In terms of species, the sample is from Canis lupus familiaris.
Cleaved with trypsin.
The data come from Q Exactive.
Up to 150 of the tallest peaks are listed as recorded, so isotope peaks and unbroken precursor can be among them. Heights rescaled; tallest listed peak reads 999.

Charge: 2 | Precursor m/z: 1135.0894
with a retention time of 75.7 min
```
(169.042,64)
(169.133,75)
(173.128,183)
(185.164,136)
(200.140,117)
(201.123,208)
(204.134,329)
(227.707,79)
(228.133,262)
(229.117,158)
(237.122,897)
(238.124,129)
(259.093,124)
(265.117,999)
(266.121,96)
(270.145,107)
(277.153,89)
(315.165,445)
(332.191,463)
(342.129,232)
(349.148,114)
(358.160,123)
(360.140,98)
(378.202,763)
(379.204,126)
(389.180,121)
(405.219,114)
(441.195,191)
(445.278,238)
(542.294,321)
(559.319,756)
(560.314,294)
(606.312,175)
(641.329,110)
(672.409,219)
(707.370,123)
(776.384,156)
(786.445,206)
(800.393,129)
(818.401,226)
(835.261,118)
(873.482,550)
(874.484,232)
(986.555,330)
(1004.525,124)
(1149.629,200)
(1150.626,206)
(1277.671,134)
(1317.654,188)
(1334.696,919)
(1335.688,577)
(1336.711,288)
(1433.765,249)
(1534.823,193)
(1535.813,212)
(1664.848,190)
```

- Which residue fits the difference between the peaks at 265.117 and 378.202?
  A gap of 113.085 fits leucine or isoleucine (L/I), residue mass 113.084.

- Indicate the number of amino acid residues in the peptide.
  20 residues in total.

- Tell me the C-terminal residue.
  Lysine [K].

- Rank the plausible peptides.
  #1 TYIVEETVGQYLSNINLQGK | 99%

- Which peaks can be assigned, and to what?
  int(TV-CO) 173.128, int(NI-CO) 200.140, int(TV) 201.123, y2 204.134, int(NI) 228.133, int(VE) 229.117, a2 237.122, a2 isotope 238.124, int(EE) 259.093, b2 265.117, b2 isotope 266.121, int(YI) 277.153, y3-NH3 315.165, y3 332.191, int(EET-H2O) 342.129, int(GQY) 349.148, int(VEE) 358.160, int(EET) 360.140, b3 378.202, b3 isotope 379.204, y4 445.278, y5-NH3 542.294, y5 559.319, b5 606.312, y6 672.409, y7 786.445, b7-H2O 818.401, y8 873.482, y8 isotope 874.484, y9 986.555, y10 1149.629, y10 isotope 1150.626, y11 1277.671, y12-NH3 1317.654, y12 1334.696, y13 1433.765, y14 1534.823, y14 isotope 1535.813